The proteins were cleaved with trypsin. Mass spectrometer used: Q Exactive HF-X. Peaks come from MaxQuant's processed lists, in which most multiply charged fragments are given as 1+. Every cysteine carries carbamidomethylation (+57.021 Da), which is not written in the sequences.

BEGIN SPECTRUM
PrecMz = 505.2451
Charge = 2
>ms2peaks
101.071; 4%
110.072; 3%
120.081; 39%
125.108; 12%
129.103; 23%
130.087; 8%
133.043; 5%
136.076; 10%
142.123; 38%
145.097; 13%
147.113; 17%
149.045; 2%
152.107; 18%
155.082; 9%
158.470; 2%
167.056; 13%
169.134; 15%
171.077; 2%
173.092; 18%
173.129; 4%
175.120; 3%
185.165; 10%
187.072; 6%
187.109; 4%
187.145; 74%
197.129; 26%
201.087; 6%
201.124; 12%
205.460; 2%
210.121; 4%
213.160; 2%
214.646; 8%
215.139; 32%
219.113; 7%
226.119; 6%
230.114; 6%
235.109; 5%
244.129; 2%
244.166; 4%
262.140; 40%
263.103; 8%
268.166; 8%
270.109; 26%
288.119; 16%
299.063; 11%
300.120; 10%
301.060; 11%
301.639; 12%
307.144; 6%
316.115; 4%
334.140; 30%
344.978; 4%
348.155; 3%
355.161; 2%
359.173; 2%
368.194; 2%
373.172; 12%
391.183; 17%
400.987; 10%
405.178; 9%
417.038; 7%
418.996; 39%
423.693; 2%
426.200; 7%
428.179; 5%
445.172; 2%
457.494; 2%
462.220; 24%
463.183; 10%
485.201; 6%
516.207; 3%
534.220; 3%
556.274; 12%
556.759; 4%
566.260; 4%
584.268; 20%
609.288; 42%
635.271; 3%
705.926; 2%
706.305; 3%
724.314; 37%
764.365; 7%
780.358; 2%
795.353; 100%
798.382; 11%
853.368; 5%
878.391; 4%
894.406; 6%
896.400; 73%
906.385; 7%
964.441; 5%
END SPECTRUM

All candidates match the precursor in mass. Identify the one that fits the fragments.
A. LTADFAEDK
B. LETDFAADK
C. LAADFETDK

Pick A, LTADFAEDK.

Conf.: 0.99
Peaks accounted for: 147.113 (y1) | 262.140 (y2) | 391.183 (y3) | 462.220 (y4) | 609.288 (y5) | 724.314 (y6) | 795.353 (y7) | 896.400 (y8) | 215.139 (b2) | 129.103 (y1-H2O) | 130.087 (y1-NH3) | 244.129 (y2-H2O) | 373.172 (y3-H2O) | 706.305 (y6-H2O) | 878.391 (y8-H2O) | 197.129 (b2-H2O) | 268.166 (b3-H2O) | 187.145 (a2) | 145.097 (int. TA-CO) | 155.082 (int. TA-H2O) | 173.092 (int. TA) | 187.072 (int. AD) | 201.087 (int. AE) | 219.113 (int. FA) | 235.109 (int. DF-CO) | 263.103 (int. DF) | 270.109 (int. TAD-H2O) | 288.119 (int. TAD) | 316.115 (int. AED) | 334.140 (int. ADF) | 348.155 (int. FAE) | 405.178 (int. ADFA) | 463.183 (int. DFAE) | 120.081 (immonium F)